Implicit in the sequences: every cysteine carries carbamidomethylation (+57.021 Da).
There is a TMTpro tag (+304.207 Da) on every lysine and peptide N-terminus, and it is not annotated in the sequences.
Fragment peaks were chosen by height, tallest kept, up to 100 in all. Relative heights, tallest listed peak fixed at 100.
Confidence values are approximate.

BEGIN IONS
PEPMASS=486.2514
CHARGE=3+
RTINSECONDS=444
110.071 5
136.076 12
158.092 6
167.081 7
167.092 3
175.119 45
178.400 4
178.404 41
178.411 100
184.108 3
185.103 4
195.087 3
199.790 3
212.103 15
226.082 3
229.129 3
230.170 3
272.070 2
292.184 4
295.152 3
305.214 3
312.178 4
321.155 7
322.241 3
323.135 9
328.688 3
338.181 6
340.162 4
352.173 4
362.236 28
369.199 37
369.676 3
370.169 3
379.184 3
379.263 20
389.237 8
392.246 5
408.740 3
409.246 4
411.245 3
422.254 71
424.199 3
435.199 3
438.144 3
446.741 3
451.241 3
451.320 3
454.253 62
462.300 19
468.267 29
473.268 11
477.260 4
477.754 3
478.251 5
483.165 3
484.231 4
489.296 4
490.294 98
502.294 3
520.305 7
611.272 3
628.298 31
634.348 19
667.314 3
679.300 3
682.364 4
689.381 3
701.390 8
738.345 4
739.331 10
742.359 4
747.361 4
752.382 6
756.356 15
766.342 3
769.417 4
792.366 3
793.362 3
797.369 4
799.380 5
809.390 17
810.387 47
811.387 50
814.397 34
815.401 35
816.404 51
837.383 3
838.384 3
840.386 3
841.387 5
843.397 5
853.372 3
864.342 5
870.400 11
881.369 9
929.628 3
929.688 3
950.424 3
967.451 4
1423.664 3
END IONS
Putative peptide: GQPNQCVGHR [near certain, 99%]
Formula: C53[13C]7H98N20[15N]2O18S; Error: -0.1 ppm; Explained intensity: 33%; Cleavages seen: 9 of 9; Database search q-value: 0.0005; Protein: Proprotein convertase subtilisin/kexin type 9 (PCSK9, Q8NBP7); Location: 583-592; Species: Homo sapiens; Measured neutral mass: 1455.732 Da
Peak annotations:
110.071	imm(H)
158.092	y1-17
175.119	y1
185.103	y3^2+
295.152	y2-17
305.214	whole tag
312.178	y2
340.162	internal-QPN
352.173	y3-17
362.236	b1
369.199	y3
370.169	y6-17^2+
451.241	y4-17
462.300	a2
468.267	y4
473.268	b2-17
484.231	y8^2+
490.294	b2
611.272	y5-17
628.298	y5
701.390	b4
739.331	y6-17
756.356	y6
853.372	y7-17
870.400	y7
950.424	y8-17
967.451	y8

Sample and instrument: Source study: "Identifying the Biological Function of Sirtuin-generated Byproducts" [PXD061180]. The biological source of the sample is Homo sapiens. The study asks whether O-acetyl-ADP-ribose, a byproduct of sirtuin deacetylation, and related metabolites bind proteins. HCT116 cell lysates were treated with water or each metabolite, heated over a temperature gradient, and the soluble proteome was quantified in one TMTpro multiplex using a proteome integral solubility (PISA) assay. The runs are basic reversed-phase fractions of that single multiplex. The protein sample was treated with trypsin for digestion. The mass spectrometer used was Orbitrap Fusion Lumos, with HCD as the fragmentation method.